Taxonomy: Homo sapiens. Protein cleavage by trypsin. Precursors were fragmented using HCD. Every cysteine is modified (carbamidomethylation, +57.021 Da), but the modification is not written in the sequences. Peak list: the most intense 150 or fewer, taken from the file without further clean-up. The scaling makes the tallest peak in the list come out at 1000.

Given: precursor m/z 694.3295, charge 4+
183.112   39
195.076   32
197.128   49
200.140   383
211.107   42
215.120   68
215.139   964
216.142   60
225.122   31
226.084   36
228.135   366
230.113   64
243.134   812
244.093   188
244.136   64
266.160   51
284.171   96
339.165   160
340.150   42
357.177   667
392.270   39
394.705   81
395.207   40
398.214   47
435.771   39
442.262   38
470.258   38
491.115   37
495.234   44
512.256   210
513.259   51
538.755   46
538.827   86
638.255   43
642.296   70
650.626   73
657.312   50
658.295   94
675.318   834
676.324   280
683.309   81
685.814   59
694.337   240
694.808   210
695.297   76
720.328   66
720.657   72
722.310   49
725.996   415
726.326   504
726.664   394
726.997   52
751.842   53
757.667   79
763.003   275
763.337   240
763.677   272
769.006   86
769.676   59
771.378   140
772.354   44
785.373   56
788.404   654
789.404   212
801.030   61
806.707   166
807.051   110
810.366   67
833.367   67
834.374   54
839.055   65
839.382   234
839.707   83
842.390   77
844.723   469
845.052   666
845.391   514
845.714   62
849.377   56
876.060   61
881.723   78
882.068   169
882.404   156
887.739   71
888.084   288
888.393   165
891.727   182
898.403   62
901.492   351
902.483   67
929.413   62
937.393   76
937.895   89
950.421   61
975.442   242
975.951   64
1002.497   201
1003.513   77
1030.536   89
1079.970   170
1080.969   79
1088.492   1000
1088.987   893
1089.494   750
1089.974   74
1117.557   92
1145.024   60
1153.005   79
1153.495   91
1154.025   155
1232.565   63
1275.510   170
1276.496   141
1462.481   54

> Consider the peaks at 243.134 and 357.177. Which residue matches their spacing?
The peaks are 114.043 apart, matching asparagine (N) with residue mass 114.043.

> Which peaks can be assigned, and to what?
ion	m/z
y2 +HK	284.17
y3 +N	398.21
y4 +N	512.26
y5 +Y	675.32
y6 +L	788.40
y6(2+)	394.71
y7 +I	901.49
y8 +E	1030.54
y9 +S	1117.56
y13(2+)	842.39
y15(2+) +HE	975.44
y15(3+)	650.63
y17(2+) +PE	1088.49
y17(3+)	726.00
y18(2+) +E	1153.01
y18(3+)	769.01
y19(3+) +L	806.71
y20(3+) +N	844.72
y21(3+) +E	887.74
b2 +LE	243.13
b3 +N	357.18
b4 +L	470.26
b15(2+)	937.39
y2-H2O	266.16
y4-NH3	495.23
y5-NH3	658.30
y6-NH3	771.38
y12-H2O(2+)	751.84
y14-NH3(2+)	898.40
y17-NH3(2+)	1079.97
b2-H2O	225.12
b3-H2O	339.17
b3-NH3	340.15
b11-NH3(2+)	683.31
a2	215.14
a4	442.26
internal NL-CO	200.14
internal EN-H2O	226.08
internal NL	228.14
internal EN	244.09
a2+i	216.14
b2+i	244.14
y6(2+)+i	395.21
y4+i	513.26
y5+i	676.32
y17(3+)+i	726.33
y17(3+)+2i	726.66
y17(3+)+3i	727.00
y6+i	789.40
y20(3+)+i	845.05
y20(3+)+2i	845.39
b15(2+)+i	937.90
y15(2+)+i	975.95
y17(2+)+i	1088.99
y17(2+)+2i	1089.49

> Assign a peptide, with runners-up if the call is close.
LENLEPEHEYKCDSEILYNNHK
Est. probability: 99%

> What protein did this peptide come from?
Receptor-type tyrosine-protein phosphatase C (PTPRC, P08575), residues 356 to 377.

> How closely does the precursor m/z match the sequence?
Calculated m/z: 694.3236; error: +8.5 ppm.